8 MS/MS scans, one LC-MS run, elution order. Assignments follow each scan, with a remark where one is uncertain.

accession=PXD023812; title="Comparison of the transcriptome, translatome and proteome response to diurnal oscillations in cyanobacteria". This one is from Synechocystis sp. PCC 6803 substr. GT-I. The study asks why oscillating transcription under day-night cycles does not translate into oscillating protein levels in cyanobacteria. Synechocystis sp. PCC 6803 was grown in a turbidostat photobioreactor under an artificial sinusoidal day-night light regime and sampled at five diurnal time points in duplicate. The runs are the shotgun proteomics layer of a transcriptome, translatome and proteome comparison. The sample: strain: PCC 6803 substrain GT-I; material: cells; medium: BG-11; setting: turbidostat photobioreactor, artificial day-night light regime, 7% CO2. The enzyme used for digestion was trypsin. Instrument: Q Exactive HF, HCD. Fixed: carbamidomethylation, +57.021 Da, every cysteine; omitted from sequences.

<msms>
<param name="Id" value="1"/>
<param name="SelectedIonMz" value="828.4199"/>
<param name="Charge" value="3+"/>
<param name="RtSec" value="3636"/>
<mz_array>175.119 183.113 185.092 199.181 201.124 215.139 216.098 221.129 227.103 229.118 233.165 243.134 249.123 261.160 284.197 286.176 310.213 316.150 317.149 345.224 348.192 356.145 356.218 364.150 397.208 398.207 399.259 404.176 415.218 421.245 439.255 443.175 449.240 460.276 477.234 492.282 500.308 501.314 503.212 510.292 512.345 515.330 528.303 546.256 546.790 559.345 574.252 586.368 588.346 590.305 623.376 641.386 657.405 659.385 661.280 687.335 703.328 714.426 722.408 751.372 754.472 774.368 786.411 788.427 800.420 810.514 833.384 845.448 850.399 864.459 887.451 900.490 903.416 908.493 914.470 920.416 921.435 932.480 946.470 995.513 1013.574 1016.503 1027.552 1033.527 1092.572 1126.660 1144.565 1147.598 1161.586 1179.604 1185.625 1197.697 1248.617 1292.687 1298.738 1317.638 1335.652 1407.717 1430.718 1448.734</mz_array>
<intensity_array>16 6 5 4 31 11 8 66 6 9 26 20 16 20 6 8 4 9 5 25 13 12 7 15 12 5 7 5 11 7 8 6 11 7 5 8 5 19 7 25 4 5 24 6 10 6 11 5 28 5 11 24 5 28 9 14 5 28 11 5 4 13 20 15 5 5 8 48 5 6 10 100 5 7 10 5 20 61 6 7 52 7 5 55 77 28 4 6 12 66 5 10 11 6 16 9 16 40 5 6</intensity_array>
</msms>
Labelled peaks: {"y(1)": 175.12, "ASG internal": 216.10, "a(2)": 233.17, "b(2)": 261.16, "y(3)": 345.22, "b(3)": 348.19, "PEE internal": 356.15, "SSQT internal": 404.18, "SPEE internal": 443.18, "y(5)": 501.31, "PEEF internal": 503.21, "PEEFA internal": 574.25, "y(6)": 588.35, "y(7)": 659.39, "PEEFAI internal": 687.34, "b(6)": 703.33, "y(8)": 788.43, "y(9)": 845.45, "b(7)": 850.40, "y(10)-H2O": 914.47, "b(8)": 921.44, "y(10)": 932.48, "y(19)-NH3^2+": 946.47, "b(9)-H2O": 1016.50, "y(11)": 1033.53, "y(12)-NH3": 1144.57, "b(10)": 1147.60, "y(12)": 1161.59, "y(13)": 1248.62, "y(14)-H2O": 1317.64, "y(14)": 1335.65, "y(15)-H2O": 1430.72, "y(15)": 1448.73}
Suggested sequence: FLSPEEFAILSSQTSGEASGVGIR selected as M+1
Certainty: almost certain, 99%
Matched intensity: 35%

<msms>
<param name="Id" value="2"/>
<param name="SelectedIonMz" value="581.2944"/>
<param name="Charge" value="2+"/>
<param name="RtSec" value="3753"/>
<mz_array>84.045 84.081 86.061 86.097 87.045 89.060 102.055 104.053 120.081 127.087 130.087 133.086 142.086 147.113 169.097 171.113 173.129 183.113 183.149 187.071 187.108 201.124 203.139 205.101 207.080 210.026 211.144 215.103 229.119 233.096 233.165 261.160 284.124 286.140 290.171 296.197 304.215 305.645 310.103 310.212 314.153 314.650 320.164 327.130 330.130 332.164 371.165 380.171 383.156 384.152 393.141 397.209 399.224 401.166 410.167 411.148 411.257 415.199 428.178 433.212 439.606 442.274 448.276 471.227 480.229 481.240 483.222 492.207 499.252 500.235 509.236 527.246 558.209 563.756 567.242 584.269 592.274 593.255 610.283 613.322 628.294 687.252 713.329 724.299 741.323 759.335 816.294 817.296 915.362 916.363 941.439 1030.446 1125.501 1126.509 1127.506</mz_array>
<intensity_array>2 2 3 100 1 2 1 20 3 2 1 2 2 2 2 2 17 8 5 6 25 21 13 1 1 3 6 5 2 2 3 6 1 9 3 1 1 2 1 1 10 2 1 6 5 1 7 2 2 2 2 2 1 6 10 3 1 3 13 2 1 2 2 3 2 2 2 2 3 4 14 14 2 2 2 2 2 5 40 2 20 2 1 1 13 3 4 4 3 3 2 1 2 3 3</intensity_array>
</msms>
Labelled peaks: {"immonium Q-NH3": 84.05, "immonium L/I": 86.10, "immonium M": 104.05, "a(1)": 127.09, "TV-CO internal": 173.13, "TV-H2O internal": 183.11, "TV internal": 201.12, "y(2)": 203.14, "TM-CO internal": 205.10, "TM internal": 233.10, "y(3)": 290.17, "b(3)-NH3": 310.10, "VTM-H2O internal": 314.15, "b(3)": 327.13, "VTM internal": 332.16, "b(4)-H2O": 410.17, "b(4)-NH3": 411.15, "b(4)": 428.18, "TVTM internal": 433.21, "a(5)": 499.25, "b(5)-H2O": 509.24, "b(5)": 527.25, "b(6)-H2O": 610.28, "b(6)": 628.29, "b(7)-H2O": 741.32, "b(7)": 759.34, "b(9)-H2O": 941.44}
Suggested sequence: (+26)-QGDTVTMISLA
Certainty: highly likely, 90%
Error: -0.4 ppm | Matched intensity: 63%

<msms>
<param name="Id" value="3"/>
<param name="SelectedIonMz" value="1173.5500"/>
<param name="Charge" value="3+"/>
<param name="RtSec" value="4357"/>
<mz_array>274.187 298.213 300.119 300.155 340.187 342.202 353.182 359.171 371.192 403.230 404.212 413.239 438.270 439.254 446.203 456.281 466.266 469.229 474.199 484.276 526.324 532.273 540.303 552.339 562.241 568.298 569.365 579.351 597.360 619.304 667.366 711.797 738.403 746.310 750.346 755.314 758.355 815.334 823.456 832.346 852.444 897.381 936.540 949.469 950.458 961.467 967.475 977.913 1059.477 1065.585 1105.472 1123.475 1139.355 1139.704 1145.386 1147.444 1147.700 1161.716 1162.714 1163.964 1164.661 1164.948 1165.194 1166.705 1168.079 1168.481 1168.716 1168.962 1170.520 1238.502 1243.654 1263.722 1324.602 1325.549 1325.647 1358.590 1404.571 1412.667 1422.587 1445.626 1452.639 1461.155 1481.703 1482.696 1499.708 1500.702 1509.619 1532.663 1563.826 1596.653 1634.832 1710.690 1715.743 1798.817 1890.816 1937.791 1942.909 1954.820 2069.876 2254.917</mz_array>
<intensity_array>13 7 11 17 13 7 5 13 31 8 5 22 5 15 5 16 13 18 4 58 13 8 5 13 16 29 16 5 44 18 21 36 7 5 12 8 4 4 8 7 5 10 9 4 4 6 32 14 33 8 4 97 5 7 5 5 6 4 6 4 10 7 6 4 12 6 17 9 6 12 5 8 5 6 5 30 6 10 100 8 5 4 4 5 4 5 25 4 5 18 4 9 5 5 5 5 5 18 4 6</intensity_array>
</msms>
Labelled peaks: {"y(2)": 274.19, "PSD internal": 300.12, "LAD internal": 300.16, "LPE internal": 340.19, "DLL internal": 342.20, "b(4)-H2O": 353.18, "PFN internal": 359.17, "b(4)": 371.19, "y(3)": 403.23, "LADL internal": 413.24, "DLLP internal": 439.25, "PFNS internal": 446.20, "a(5)": 456.28, "b(5)-H2O": 466.27, "PEIE internal": 469.23, "NDPF internal": 474.20, "b(5)": 484.28, "y(4)": 532.27, "y(9)^2+": 562.24, "PEIEV internal": 568.30, "a(6)": 569.37, "b(6)-H2O": 579.35, "b(6)": 597.36, "y(5)": 619.30, "PEIEVV internal": 667.37, "y(12)^2+": 711.80, "y(13)-H2O^2+": 746.31, "y(6)": 750.35, "y(13)^2+": 755.31, "b(8)": 823.46, "y(7)": 897.38, "b(9)": 936.54, "y(17)^2+": 977.91, "y(9)-CH4SO": 1059.48, "b(10)": 1065.59, "y(9)-H2O": 1105.47, "y(9)": 1123.48, "b(11)": 1164.66, "y(10)": 1238.50, "b(12)": 1263.72, "y(12)-CH4SO": 1358.59, "y(12)-H2O": 1404.57, "y(12)": 1422.59, "y(13)-CH4SO": 1445.63, "y(26)-NH3^2+": 1452.64, "y(26)^2+": 1461.16, "y(13)": 1509.62, "y(14)-CH4SO": 1532.66, "b(15)": 1563.83, "y(14)": 1596.65, "y(15)": 1710.69, "y(17)-CH4SO": 1890.82, "y(17)-NH3": 1937.79, "y(17)": 1954.82, "y(20)": 2254.92}
Suggested sequence: ALADLLPEIEVVANDPFNSSPSDPEM(ox)MSEEVR selected as M+1
Certainty: highly likely, 95%
Matched intensity: 76%

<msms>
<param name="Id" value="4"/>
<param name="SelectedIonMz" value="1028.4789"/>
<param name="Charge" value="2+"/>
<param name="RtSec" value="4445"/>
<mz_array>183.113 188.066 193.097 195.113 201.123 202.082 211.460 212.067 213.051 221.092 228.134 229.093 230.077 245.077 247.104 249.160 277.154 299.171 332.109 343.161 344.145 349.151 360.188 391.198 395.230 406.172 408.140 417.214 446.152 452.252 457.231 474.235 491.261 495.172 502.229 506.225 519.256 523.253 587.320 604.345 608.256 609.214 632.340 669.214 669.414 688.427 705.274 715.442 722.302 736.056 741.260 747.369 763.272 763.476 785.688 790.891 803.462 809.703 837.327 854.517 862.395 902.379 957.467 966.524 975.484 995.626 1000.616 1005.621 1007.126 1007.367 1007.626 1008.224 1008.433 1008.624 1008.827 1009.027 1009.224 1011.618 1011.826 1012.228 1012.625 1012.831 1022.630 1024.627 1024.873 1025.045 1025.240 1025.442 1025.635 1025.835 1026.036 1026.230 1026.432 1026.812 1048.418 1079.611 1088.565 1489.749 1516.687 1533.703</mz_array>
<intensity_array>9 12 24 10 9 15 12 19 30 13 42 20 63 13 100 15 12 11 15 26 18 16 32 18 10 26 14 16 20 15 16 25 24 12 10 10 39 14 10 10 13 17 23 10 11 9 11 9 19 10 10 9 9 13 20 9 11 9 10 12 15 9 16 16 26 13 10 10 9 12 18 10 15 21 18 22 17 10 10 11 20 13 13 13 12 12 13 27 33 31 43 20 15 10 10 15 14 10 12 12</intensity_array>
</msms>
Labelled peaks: {"a(2)": 193.10, "b(2)": 221.09, "y(2)-H2O": 229.09, "y(2)-NH3": 230.08, "y(2)": 247.10, "QGL internal": 299.17, "SDE internal": 332.11, "y(3)-NH3": 343.16, "IDD internal": 344.15, "b(3)": 349.15, "y(3)": 360.19, "YLN internal": 391.20, "b(4)": 406.17, "DEY internal": 408.14, "NSDE internal": 446.15, "LIDD internal": 457.23, "a(5)": 491.26, "SDEY internal": 495.17, "b(5)-NH3": 502.23, "y(4)-NH3": 506.23, "b(5)": 519.26, "y(4)": 523.25, "a(6)": 604.35, "b(6)": 632.34, "b(7)": 747.37, "y(7)-NH3": 837.33, "b(8)": 862.40, "b(9)-H2O": 957.47, "b(9)": 975.48, "b(10)": 1088.57, "b(14)-NH3": 1516.69, "b(14)": 1533.70}
Suggested sequence: GYQGLIDDLLNSDEYLNN
Certainty: almost certain, 99%
Error: -0.0 ppm | Matched intensity: 40%

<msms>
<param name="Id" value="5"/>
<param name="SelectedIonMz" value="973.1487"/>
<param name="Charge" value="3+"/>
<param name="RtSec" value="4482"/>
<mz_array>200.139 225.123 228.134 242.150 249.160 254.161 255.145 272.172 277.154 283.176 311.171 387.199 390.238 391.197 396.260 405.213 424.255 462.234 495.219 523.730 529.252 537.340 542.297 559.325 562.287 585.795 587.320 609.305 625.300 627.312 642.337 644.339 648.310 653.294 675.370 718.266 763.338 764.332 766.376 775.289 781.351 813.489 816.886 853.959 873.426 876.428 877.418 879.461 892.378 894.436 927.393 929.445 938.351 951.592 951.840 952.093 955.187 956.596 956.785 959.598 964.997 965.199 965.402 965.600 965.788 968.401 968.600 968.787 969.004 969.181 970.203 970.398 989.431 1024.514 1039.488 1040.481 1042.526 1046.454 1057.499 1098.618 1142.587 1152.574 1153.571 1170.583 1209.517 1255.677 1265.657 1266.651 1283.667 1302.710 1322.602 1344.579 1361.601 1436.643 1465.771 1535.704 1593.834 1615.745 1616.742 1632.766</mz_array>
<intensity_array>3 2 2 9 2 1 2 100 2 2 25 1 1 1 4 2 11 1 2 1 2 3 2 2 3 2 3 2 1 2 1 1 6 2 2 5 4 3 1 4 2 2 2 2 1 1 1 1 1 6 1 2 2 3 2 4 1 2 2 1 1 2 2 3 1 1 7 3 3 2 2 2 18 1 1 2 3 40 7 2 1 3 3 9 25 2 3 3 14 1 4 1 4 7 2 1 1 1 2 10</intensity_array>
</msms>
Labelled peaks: {"NL-CO internal": 200.14, "b(2)-NH3": 225.12, "NL internal": 228.13, "b(2)": 242.15, "IY-CO internal": 249.16, "y(2)-H2O": 254.16, "y(2)-NH3": 255.15, "y(2)": 272.17, "IY internal": 277.15, "PVN internal": 311.17, "y(3)": 387.20, "IYL internal": 390.24, "NLY internal": 391.20, "b(3)": 405.21, "LPVN internal": 424.26, "b(4)": 462.23, "y(8)^2+": 495.22, "y(9)^2+": 523.73, "PVNLY internal": 587.32, "b(5)": 609.31, "PVNLYG internal": 644.34, "y(5)": 648.31, "y(11)-NH3^2+": 653.29, "PEDNFD internal": 718.27, "y(6)": 763.34, "b(7)-NH3": 764.33, "b(7)": 781.35, "y(14)^2+": 816.89, "y(15)^2+": 873.43, "b(8)-H2O": 876.43, "y(7)": 892.38, "b(8)": 894.44, "y(8)": 989.43, "b(9)-H2O": 1039.49, "b(9)-NH3": 1040.48, "y(9)": 1046.45, "b(9)": 1057.50, "a(10)": 1142.59, "b(10)-H2O": 1152.57, "b(10)-H2O isotope": 1153.57, "b(10)": 1170.58, "y(10)": 1209.52, "a(11)": 1255.68, "b(11)-H2O": 1265.66, "b(11)-NH3": 1266.65, "b(11)": 1283.67, "y(11)": 1322.60, "y(12)": 1436.64, "y(13)": 1535.70, "b(14)": 1593.83, "y(14)-NH3": 1615.75, "y(14)-NH3 isotope": 1616.74, "y(14)": 1632.77}
Suggested sequence: LQYGFN(deam)GIYLLPVNLYGPEDNFDPR selected as M+2
Certainty: highly likely, 90%
Matched intensity: 78%

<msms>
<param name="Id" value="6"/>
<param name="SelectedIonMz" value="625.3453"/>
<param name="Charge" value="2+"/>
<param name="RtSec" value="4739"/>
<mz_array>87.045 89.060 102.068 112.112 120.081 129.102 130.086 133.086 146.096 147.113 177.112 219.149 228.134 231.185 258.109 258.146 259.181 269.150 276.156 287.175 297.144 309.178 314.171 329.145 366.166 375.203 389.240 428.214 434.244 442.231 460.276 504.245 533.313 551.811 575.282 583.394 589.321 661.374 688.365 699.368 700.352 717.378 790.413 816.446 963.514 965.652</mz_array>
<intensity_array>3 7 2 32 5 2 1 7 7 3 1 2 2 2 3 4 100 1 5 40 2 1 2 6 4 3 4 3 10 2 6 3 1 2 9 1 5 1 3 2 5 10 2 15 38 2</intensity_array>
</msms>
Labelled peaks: {"immonium F": 120.08, "y(1)-H2O": 129.10, "y(1)-NH3": 130.09, "a(1)": 146.10, "y(1)": 147.11, "VQ internal": 228.13, "QE internal": 258.11, "y(2)-H2O": 258.15, "a(2)": 259.18, "y(2)": 276.16, "b(2)": 287.18, "EAI internal": 314.17, "QEA internal": 329.15, "FVQ internal": 375.20, "y(3)": 389.24, "VQEA internal": 428.21, "b(3)": 434.24, "QEAI internal": 442.23, "y(4)": 460.28, "FVQE internal": 504.25, "b(4)": 533.31, "y(5)": 589.32, "b(5)": 661.37, "y(6)-H2O": 699.37, "y(6)-NH3": 700.35, "y(6)": 717.38, "b(6)": 790.41, "y(7)": 816.45, "y(8)": 963.51}
Suggested sequence: (+26)-FLFVQEAIEK
Certainty: about even, 60%
Other possibilities: something else (about even, 40%)

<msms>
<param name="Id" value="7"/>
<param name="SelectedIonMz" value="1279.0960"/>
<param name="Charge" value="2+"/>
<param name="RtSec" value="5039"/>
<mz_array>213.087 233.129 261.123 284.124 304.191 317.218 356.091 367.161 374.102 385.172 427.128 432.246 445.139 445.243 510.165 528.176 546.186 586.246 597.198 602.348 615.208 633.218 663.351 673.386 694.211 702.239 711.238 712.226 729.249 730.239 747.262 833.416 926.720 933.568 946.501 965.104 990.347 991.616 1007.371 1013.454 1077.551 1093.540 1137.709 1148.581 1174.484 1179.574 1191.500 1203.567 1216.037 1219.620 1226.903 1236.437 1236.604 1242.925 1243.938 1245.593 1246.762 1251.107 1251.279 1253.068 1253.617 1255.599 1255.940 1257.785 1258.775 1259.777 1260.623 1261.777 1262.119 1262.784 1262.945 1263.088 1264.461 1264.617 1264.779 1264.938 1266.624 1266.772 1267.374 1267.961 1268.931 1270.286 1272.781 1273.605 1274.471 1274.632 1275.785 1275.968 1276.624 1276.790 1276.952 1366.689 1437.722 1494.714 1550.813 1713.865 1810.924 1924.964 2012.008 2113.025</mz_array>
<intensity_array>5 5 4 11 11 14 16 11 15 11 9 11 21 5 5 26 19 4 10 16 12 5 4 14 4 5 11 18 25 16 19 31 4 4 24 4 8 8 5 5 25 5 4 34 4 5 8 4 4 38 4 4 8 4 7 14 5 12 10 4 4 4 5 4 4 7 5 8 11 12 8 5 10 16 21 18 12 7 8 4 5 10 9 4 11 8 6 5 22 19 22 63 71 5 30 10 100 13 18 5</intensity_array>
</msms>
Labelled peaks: none made
Suggested sequence: unidentified

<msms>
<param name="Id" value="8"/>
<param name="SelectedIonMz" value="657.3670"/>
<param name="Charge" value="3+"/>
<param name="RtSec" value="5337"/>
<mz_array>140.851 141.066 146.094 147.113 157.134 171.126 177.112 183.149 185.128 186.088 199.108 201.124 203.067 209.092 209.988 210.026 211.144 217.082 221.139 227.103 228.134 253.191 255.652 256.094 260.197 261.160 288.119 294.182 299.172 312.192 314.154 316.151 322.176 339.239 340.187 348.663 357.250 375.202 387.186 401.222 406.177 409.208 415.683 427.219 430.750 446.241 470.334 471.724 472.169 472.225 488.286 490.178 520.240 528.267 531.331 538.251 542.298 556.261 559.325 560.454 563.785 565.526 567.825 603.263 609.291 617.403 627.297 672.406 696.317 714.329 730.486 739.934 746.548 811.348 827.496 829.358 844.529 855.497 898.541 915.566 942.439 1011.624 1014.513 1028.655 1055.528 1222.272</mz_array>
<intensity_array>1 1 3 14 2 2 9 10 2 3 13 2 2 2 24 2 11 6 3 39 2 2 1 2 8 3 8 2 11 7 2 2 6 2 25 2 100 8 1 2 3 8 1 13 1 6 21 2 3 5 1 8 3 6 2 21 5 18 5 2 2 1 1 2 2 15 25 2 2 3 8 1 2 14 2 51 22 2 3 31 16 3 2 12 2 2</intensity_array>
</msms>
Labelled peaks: {"y(1)": 147.11, "AL-CO internal": 157.13, "IP-CO internal": 183.15, "AL internal": 185.13, "AN internal": 186.09, "a(2)": 199.11, "LS internal": 201.12, "SD internal": 203.07, "b(2)-H2O": 209.09, "IP internal": 211.14, "SE internal": 217.08, "b(2)": 227.10, "NL internal": 228.13, "y(2)": 260.20, "LF internal": 261.16, "SEA internal": 288.12, "IAN internal": 299.17, "a(3)": 312.19, "SDI internal": 316.15, "b(3)-H2O": 322.18, "y(3)-H2O": 339.24, "b(3)": 340.19, "y(3)": 357.25, "NLF internal": 375.20, "ASDI internal": 387.19, "b(4)-H2O": 409.21, "b(4)": 427.22, "ANLF internal": 446.24, "y(4)": 470.33, "NLFI internal": 488.29, "a(5)": 528.27, "b(5)-H2O": 538.25, "b(5)": 556.26, "b(6)-H2O": 609.29, "y(5)": 617.40, "b(6)": 627.30, "y(12)^2+": 672.41, "b(7)-H2O": 696.32, "b(7)": 714.33, "y(6)": 730.49, "b(8)-H2O": 811.35, "y(7)-NH3": 827.50, "b(8)": 829.36, "y(7)": 844.53, "y(8)-NH3": 898.54, "y(8)": 915.57, "b(9)": 942.44, "y(9)-NH3": 1011.62, "y(9)": 1028.66, "b(10)": 1055.53}
Suggested sequence: (+26)-EALSEASDIIANLFIPLK
Certainty: highly likely, 90%
Error: +1.0 ppm | Matched intensity: 84%